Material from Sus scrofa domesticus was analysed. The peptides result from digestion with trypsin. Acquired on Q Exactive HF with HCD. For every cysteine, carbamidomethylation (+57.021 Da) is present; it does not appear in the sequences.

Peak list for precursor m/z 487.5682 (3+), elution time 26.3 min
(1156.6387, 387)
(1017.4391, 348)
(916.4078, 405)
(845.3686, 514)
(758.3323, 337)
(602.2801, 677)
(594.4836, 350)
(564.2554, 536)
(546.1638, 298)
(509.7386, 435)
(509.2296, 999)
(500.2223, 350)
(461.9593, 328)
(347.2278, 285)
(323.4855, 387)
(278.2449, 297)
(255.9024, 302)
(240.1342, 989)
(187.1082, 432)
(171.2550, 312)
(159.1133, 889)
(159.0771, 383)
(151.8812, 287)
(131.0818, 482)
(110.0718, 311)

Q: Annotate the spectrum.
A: y4 at 564.26, y6 +GH at 758.33, y7 +S at 845.37, y8 +A at 916.41, y9 +T at 1017.44, y9++ at 509.23, y11++ +SV at 602.28, b2 +GT at 159.08, y9-H2O++ at 500.22, b3-H2O at 240.13, a2 at 131.08, VS-CO internal at 159.11, VS internal at 187.11, Imm-H at 110.07

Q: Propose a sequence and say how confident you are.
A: GTVSVTASGHTCQR [99%]

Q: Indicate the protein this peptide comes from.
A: Plasminogen (PLG, P06867), residues 285 to 298; number of other genes with the same peptide: 25.